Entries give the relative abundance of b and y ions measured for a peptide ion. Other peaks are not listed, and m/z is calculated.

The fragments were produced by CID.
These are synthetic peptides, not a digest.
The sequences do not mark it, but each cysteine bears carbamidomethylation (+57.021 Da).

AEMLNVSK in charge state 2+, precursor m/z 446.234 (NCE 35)
1) 147.11 = 30 y1
2) 201.09 = 390 b2
3) 234.14 = 90 y2
4) 332.13 = 120 b3
5) 333.21 = 50 y3
6) 346.19 = 80 y6++
7) 410.72 = 40 y7++
8) 559.25 = 20 b5
9) 560.34 = 240 y5
10) 658.32 = 60 b6
11) 691.38 = 999 y6
12) 745.35 = 40 b7

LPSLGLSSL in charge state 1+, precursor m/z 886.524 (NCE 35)
1) 298.18 = 130 b3
2) 306.17 = 30 y3
3) 411.26 = 170 b4
4) 419.25 = 50 y4
5) 468.28 = 450 b5
6) 476.27 = 120 y5
7) 581.37 = 999 b6
8) 589.36 = 509 y6
9) 668.40 = 529 b7
10) 676.39 = 230 y7
11) 755.43 = 490 b8
12) 773.44 = 679 y8

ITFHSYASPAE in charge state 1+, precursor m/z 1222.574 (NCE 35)
1) 499.27 = 72 b4
2) 586.30 = 120 b5
3) 637.28 = 24 y6
4) 724.31 = 36 y7
5) 749.36 = 217 b6
6) 820.40 = 433 b7
7) 861.37 = 217 y8
8) 907.43 = 999 b8
9) 1004.48 = 24 b9
10) 1008.44 = 108 y9
11) 1075.52 = 361 b10
12) 1109.49 = 24 y10

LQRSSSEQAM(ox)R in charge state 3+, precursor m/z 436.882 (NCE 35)
1) 175.12 = 145 y1
2) 197.10 = 36 y3++
3) 199.63 = 18 b3++
4) 242.15 = 127 b2
5) 261.13 = 164 y4++
6) 286.66 = 54 b5++
7) 322.15 = 164 y2
8) 325.65 = 54 y5++
9) 330.18 = 182 b6++
10) 369.17 = 272 y6++
11) 393.19 = 999 y3
12) 394.70 = 418 b7++
13) 398.25 = 291 b3
14) 412.68 = 109 y7++
15) 456.20 = 236 y8++
16) 458.73 = 345 b8++
17) 485.28 = 236 b4
18) 494.25 = 381 b9++
19) 521.25 = 690 y4
20) 534.25 = 999 y9++
21) 567.76 = 200 b10++
22) 572.32 = 218 b5
23) 598.28 = 490 y10++
24) 650.29 = 164 y5
25) 659.35 = 109 b6
26) 737.32 = 36 y6
27) 788.39 = 200 b7
28) 824.36 = 36 y7

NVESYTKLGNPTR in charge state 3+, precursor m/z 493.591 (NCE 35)
1) 175.12 = 40 y1
2) 187.11 = 60 y3++
3) 244.13 = 40 y4++
4) 272.65 = 20 y5++
5) 276.17 = 30 y2
6) 329.19 = 90 y6++
7) 343.16 = 20 b3
8) 373.22 = 689 y3
9) 411.70 = 130 b7++
10) 430.19 = 10 b4
11) 443.76 = 20 y8++
12) 468.25 = 210 b8++
13) 487.26 = 380 y4
14) 525.29 = 10 y9++
15) 544.28 = 999 y5
16) 553.78 = 90 b10++
17) 568.81 = 80 y10++
18) 593.26 = 20 b5
19) 602.30 = 30 b11++
20) 633.33 = 30 y11++
21) 652.83 = 20 b12++
22) 657.37 = 230 y6
23) 682.86 = 80 y12++
24) 822.40 = 60 b7
25) 935.48 = 30 b8
26) 992.50 = 20 b9

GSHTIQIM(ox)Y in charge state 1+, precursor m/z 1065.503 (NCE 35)
1) 329.12 = 20 y2
2) 383.17 = 70 b4
3) 442.20 = 50 y3
4) 496.25 = 180 b5
5) 570.26 = 80 y4
6) 624.31 = 390 b6
7) 683.34 = 90 y5
8) 737.39 = 999 b7
9) 784.39 = 50 y6
10) 884.43 = 819 b8
11) 921.45 = 280 y7

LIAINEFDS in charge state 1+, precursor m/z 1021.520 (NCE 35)
1) 368.15 = 10 y3
2) 411.30 = 50 b4
3) 497.19 = 20 y4
4) 525.34 = 50 b5
5) 611.23 = 170 y5
6) 654.38 = 210 b6
7) 724.31 = 150 y6
8) 795.35 = 250 y7
9) 801.45 = 280 b7
10) 908.44 = 20 y8
11) 916.48 = 999 b8

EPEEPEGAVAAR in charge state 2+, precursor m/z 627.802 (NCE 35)
1) 227.10 = 20 b2
2) 246.16 = 40 y2
3) 317.19 = 160 y3
4) 385.71 = 110 y8++
5) 416.26 = 170 y4
6) 450.23 = 20 y9++
7) 485.19 = 20 b4
8) 487.30 = 30 y5
9) 514.75 = 30 y10++
10) 544.32 = 170 y6
11) 673.36 = 30 y7
12) 770.42 = 999 y8
13) 899.46 = 20 y9

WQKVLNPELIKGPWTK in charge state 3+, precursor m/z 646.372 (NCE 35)
1) 217.62 = 10 y3++
2) 248.16 = 30 y2
3) 271.66 = 20 b4++
4) 315.15 = 100 b2
5) 328.20 = 20 b5++
6) 358.71 = 30 y6++
7) 385.22 = 40 b6++
8) 415.25 = 20 y7++
9) 433.75 = 20 b7++
10) 434.24 = 40 y3
11) 443.24 = 40 b3
12) 471.79 = 160 y8++
13) 498.27 = 60 b8++
14) 531.29 = 270 y4
15) 536.31 = 80 y9++
16) 542.31 = 50 b4
17) 554.81 = 40 b9++
18) 584.84 = 90 y10++
19) 588.31 = 999 y5
20) 611.35 = 90 b10++
21) 655.39 = 160 b5
22) 675.40 = 430 b11++
23) 698.40 = 120 y12++
24) 703.91 = 120 b12++
25) 716.41 = 10 y6
26) 747.94 = 120 y13++
27) 752.44 = 120 b13++
28) 769.44 = 70 b6
29) 811.99 = 380 y14++
30) 829.49 = 60 y7
31) 845.48 = 150 b14++
32) 866.49 = 60 b7
33) 876.01 = 160 y15++
34) 896.00 = 120 b15++
35) 942.58 = 10 y8
36) 995.53 = 60 b8
37) 1071.62 = 10 y9
38) 1108.61 = 40 b9

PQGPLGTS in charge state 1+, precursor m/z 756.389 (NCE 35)
1) 226.12 = 20 b2
2) 283.14 = 30 b3
3) 380.19 = 50 b4
4) 474.26 = 200 y5
5) 493.28 = 190 b5
6) 531.28 = 999 y6
7) 550.30 = 220 b6
8) 651.35 = 240 b7
9) 659.34 = 80 y7